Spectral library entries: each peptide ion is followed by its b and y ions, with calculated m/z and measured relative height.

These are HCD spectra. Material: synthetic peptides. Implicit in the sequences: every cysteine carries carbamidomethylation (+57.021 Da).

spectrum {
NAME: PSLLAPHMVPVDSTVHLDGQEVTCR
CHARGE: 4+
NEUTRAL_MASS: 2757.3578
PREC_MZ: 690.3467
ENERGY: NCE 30
#Product m/z  I(rel)  label
175.119  73  y1
185.092  118  b2
298.176  67  b3
358.708  603  b7 2+
411.260  15  b4
424.228  394  b8 2+
436.197  47  y3
473.763  162  b9 2+
482.297  79  b5
535.266  60  y4
561.296  20  b16 3+
579.350  67  b6
604.956  98  y16 3+
607.783  149  y10 2+
637.333  17  b18 3+
657.317  22  y11 2+
664.308  52  y5
672.853  17  b13 2+
716.409  76  b7
727.346  84  y19 3+
751.357  105  y13 2+
759.697  136  y20 3+
783.376  62  y21 3+
808.870  145  y14 2+
821.070  53  y22 3+
847.449  44  b8
849.388  168  y7
858.404  22  y15 2+
858.765  74  y23 3+
887.776  162  y24 3+
906.931  1000  y16 2+
946.518  57  b9
956.465  186  y17 2+
964.415  232  y8
1021.985  100  y18 2+
1077.499  168  y9
1139.041  40  y20 2+
1214.558  167  y10
}

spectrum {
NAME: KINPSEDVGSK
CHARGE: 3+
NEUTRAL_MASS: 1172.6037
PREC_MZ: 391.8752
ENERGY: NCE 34
#Product m/z  I(rel)  label
147.113  409  y1
234.145  351  y2
242.186  64  b2
291.166  1000  y3
356.229  656  b3
390.235  624  y4
409.698  18  y8 2+
453.282  89  b4
505.262  373  y5
540.314  57  b5
634.304  302  y6
669.357  18  b6
721.336  117  y7
784.384  128  b7
}

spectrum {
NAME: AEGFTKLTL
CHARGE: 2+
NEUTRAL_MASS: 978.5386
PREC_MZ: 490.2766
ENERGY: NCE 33
#Product m/z  I(rel)  label
132.102  377  y1
201.087  1000  b2
233.150  291  y2
258.108  282  b3
346.234  27  y3
405.177  24  b4
474.329  284  y4
506.225  22  b5
575.376  359  y5
722.445  75  y6
747.404  146  b7
779.466  430  y7
848.451  96  b8
908.509  24  y8
}

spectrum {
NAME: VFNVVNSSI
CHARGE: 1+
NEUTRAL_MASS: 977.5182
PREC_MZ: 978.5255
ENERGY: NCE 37
#Product m/z  I(rel)  label
132.102  9  y1
247.144  482  b2
306.166  14  y3
361.187  1000  b3
460.255  149  b4
559.324  14  b5
}

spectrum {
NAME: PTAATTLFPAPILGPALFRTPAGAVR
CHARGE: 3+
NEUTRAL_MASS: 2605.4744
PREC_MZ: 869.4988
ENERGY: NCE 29
#Product m/z  I(rel)  label
175.119  35  y1
199.108  51  b2
270.145  82  b3
341.182  121  b4
442.230  65  b5
543.277  46  b6
628.367  34  y12 2+
656.361  65  b7
656.878  11  y13 2+
713.420  9  y14 2+
803.430  52  b8
818.488  42  y16 2+
854.007  39  y17 2+
900.483  7  b9
902.533  1000  y18 2+
968.556  6  b19 2+
971.520  7  b10
976.067  502  y19 2+
1032.609  142  y20 2+
1083.133  149  y21 2+
1133.657  124  y22 2+
1169.176  43  y23 2+
1204.694  50  y24 2+
1255.218  15  y25 2+
1255.727  28  y12
}

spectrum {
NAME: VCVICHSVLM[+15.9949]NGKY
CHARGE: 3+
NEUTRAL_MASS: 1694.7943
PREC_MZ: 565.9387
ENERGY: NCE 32
#Product m/z  I(rel)  label
182.081  66  y1
260.106  1000  b2
310.176  106  y2
359.175  146  b3
367.198  123  y3
481.241  140  y4
532.763  60  y9 2+
612.779  208  y10 2+
628.276  181  y5
669.321  278  y11 2+
718.855  369  y12 2+
741.360  195  y6
798.870  353  y13 2+
840.428  129  y7
856.380  123  b7
927.460  247  y8
1064.519  180  y9
1224.550  133  y10
}

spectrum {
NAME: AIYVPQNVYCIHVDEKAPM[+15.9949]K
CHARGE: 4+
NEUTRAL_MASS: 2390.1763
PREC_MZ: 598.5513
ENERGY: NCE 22
#Product m/z  I(rel)  label
147.113  11  y1
185.128  124  b2
348.192  157  b3
360.191  17  y6 2+
391.201  6  y3
447.260  75  b4
467.239  11  y8 2+
502.908  11  y12 3+
535.930  7  y13 3+
573.945  11  y14 3+
592.311  94  y10 2+
648.982  1000  y16 3+
672.326  18  y11 2+
682.005  104  y17 3+
719.376  15  y6
736.359  72  y18 3+
753.858  127  y12 2+
786.414  24  b7
803.392  21  y13 2+
860.413  35  y14 2+
972.969  84  y16 2+
}

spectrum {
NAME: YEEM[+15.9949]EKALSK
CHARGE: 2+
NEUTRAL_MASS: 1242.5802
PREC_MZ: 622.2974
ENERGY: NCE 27
#Product m/z  I(rel)  label
147.113  343  y1
234.145  653  y2
293.113  844  b2
347.229  166  y3
411.723  47  y7 2+
418.266  219  y4
422.156  226  b3
449.187  11  b7 2+
476.244  1000  y8 2+
505.729  22  b8 2+
540.766  562  y9 2+
546.361  193  y5
549.245  30  b9 2+
569.191  97  b4
675.404  198  y6
698.234  122  b5
822.439  250  y7
826.329  52  b6
897.366  122  b7
951.482  628  y8
1010.450  303  b8
1080.524  96  y9
1097.482  144  b9
}

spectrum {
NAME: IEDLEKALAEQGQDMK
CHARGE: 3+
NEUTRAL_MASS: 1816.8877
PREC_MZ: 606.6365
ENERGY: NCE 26
#Product m/z  I(rel)  label
147.113  67  y1
243.134  373  b2
278.153  126  y2
353.663  18  y6 2+
358.161  115  b3
393.180  16  y3
453.703  17  y8 2+
578.260  185  y5
600.288  13  b5
609.811  80  y11 2+
674.332  104  y12 2+
706.319  107  y6
730.874  91  y13 2+
788.388  1000  y14 2+
799.420  89  b7
835.361  125  y7
852.909  527  y15 2+
906.399  140  y8
983.541  46  b9
1019.483  65  y9
1090.520  52  y10
}

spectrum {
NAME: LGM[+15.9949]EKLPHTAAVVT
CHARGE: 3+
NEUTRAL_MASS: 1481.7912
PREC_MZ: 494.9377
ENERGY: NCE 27
#Product m/z  I(rel)  label
110.071  2  immonium H
120.066  470  y1
171.113  11  b2
219.134  67  y2
318.148  25  b3
447.191  23  b4
461.744  26  b8 2+
512.268  63  b9 2+
547.787  217  b10 2+
575.286  25  b5
583.305  1000  b11 2+
632.840  702  b12 2+
682.374  118  b13 2+
688.370  32  b6
922.482  13  b8
1023.529  4  b9
1094.566  4  b10
1165.603  4  b11
1264.672  4  b12
}